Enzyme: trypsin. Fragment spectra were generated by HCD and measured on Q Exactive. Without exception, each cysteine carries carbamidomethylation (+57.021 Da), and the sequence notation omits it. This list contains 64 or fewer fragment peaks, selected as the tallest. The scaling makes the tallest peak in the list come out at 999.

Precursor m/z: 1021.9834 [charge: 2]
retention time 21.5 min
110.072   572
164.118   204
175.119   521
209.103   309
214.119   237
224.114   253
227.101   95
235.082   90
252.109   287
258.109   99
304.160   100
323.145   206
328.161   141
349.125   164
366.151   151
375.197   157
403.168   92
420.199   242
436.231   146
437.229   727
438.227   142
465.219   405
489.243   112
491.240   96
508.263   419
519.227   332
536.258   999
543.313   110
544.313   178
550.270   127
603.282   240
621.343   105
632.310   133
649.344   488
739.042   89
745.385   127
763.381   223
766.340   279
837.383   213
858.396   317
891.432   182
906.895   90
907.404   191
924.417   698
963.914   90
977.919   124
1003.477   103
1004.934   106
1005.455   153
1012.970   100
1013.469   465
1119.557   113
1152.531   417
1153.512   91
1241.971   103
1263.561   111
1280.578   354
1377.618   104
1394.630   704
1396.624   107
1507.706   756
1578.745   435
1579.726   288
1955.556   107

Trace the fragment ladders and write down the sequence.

Precursor: m/z 1021.9834; charge: 2+; neutral mass: 2041.952 Da.

Here is the y series, read from the C-terminus and starting from water plus a proton (19.018):
y1 175.119: +156.101 = R
y2 304.160: +129.041 = E
y3 375.197: +71.037 = A
y4 489.243: +114.046 = N
y5 603.282: +114.039 = N
y6 766.340: +163.058 = Y
y7 837.383: +71.043 = A
y8 924.417: +87.034 = S
y10 1152.531: +228.114 = a gap that fits D + L/I, or E + V (order open)
y11 1280.578: +128.047 = Q
y12 1394.630: +114.052 = N
y13 1507.706: +113.076 = L/I
y14 1578.745: +71.039 = A
Delta (MH+ - last y): 464.21 = residues left unassigned

b series read N-terminus first; origin at a proton (1.007):
b2 214.119: +213.112 = a gap that fits G + R, or N + V (order open)
b3 328.161: +114.042 = N
b4 465.219: +137.058 = H
b5 536.258: +71.039 = A
b6 649.344: +113.086 = L/I
b7 763.381: +114.037 = N
b8 891.432: +128.051 = Q
b10 1119.557: +228.125 = a gap that fits D + L/I, or E + V (order open)

Reading, N- to C-terminus: [213.112]NHALNQ[228.125]SAYNNAER (unresolved stretches are given as masses). L is written for L/I.

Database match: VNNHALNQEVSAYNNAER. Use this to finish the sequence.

VN accounts for the 213.112 gap (calc. 213.111).
EV accounts for the 228.125 gap (calc. 228.111).
Its calculated mass is 2041.957 Da, and the precursor gives 2041.952.

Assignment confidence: 99%
Marked peaks:
110.072	immonium H
175.119	y1+
209.103	internal HA
214.119	b2+
224.114	internal NH-CO
252.109	internal NH
258.109	internal QE
304.160	y2+
323.145	internal NHA
328.161	b3+
366.151	internal NNH
375.197	y3+
436.231	internal NHAL
465.219	b4+
489.243	y4+
508.263	a5+
519.227	b5-NH3+
536.258	b5+
603.282	y5+
621.343	a6+
632.310	b6-NH3+
649.344	b6+
745.385	b7-H2O+
763.381	b7+
766.340	y6+
837.383	y7+
858.396	y15++
891.432	b8+
924.417	y8+
1005.455	y9-H2O+
1012.970	prec-H2O++
1013.469	prec-NH3++
1119.557	b10+
1152.531	y10+
1263.561	y11-NH3+
1280.578	y11+
1377.618	y12-NH3+
1394.630	y12+
1507.706	y13+
1578.745	y14+